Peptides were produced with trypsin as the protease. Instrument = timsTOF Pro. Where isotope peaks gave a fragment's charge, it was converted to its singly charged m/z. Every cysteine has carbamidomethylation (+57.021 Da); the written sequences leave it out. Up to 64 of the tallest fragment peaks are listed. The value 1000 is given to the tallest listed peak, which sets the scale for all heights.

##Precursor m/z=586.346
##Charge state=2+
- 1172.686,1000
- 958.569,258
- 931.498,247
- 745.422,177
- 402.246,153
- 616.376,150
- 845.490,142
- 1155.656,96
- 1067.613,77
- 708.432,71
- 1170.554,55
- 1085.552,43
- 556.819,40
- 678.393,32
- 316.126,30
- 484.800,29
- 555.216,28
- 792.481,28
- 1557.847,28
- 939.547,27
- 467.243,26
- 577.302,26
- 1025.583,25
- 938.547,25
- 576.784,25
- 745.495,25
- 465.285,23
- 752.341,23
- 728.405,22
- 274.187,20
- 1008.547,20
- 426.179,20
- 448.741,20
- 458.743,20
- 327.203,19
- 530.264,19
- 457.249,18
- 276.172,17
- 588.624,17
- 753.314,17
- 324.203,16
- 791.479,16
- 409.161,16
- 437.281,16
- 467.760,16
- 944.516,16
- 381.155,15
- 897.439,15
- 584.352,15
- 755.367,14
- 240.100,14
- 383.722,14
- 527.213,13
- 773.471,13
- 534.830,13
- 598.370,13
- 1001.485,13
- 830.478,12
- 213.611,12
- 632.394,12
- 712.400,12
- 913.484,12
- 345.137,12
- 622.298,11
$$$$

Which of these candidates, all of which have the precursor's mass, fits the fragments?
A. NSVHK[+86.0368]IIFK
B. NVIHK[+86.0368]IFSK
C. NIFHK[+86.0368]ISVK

Option B: NVIHK[+86.0368]IFSK. How many b and y ions does each candidate match? 1 for A, 8 for B and 1 for C.

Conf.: high, 90%
Identified fragments:
327.20 → b3
678.39 → b5
708.43 → y5
773.47 → b6-H2O
791.48 → b6
845.49 → y6
938.55 → b7
939.55 → b7 isotope
958.57 → y7
1008.55 → b8-NH3
1025.58 → b8